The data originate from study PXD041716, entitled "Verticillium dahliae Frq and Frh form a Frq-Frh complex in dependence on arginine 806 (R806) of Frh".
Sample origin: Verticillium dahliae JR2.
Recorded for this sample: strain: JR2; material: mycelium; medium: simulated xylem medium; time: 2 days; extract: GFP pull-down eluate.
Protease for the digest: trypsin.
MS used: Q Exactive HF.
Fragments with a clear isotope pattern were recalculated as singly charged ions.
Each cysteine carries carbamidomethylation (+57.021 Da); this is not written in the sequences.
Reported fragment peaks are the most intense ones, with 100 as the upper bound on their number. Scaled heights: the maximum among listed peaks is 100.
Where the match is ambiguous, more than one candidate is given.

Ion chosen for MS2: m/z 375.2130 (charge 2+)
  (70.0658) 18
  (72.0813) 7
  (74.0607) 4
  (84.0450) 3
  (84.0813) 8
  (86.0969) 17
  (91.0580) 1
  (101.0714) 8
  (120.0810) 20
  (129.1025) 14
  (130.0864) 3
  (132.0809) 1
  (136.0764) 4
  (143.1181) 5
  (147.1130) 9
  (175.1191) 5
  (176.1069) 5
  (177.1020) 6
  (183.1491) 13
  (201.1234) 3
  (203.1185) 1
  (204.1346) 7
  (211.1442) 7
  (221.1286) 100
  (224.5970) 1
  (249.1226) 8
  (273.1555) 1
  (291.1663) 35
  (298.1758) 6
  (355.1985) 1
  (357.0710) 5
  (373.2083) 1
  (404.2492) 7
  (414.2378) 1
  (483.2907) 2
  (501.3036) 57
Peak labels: 70.07 imm. P, 74.06 a1, 84.08 imm. K-NH3, 86.10 imm. L/I, 120.08 imm. F, 129.10 y1-H2O, 130.09 y1-NH3, 147.11 y1, 183.15 int. PI-CO, 201.12 int. IS, 204.13 y2, 211.14 int. PI, 221.13 a2, 249.12 b2, 273.16 y3-H2O, 291.17 y3, 298.18 int. PIS, 355.20 int. PISG, 404.25 y4, 483.29 y5-H2O, 501.30 y5
Best match: TFPISGK
How sure: very strong
Mods: none; Formula: C35H56N8O10; Mass error: -0.7 ppm; Explained intensity: 86%